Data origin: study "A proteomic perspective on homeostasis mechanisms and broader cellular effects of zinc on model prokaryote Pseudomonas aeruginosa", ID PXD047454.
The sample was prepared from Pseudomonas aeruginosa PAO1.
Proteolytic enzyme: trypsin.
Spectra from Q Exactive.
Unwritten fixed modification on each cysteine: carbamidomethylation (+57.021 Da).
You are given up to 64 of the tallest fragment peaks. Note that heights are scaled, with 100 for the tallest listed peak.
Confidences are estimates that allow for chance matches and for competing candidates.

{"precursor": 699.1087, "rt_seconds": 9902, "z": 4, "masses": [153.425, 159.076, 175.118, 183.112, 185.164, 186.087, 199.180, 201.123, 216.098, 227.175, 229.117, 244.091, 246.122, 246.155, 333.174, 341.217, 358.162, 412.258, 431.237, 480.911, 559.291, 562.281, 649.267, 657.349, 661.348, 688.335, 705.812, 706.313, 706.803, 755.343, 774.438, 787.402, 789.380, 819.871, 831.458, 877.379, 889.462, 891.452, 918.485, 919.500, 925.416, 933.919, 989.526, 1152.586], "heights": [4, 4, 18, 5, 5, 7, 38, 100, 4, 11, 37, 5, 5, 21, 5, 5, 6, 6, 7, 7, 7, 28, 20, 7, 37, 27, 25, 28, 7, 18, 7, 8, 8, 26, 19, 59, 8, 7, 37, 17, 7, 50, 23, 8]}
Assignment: IINAATDEVKEIESQYASGLVTQGEK
Estimated confidence: 90%
Modifications: none
Formula: C120H197N31O45
Matched intensity: 29%
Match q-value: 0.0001
Protein match: DNA-directed RNA polymerase subunit beta' (rpoC, Q9HWC9)
Residues: 653-678
Observed mass: 2792.406 Da
Order not shown by the fragments: A5-Q15, T22-Q23, G24-K26
Fragment annotation: 199.180 a2, 216.098 internal ASG, 227.175 b2, 333.174 y3, 341.217 b3, 412.258 b4, 562.281 y5, 661.348 y6, 774.438 y7, 831.458 y8, 918.485 y9, 989.526 y10, 1152.586 y11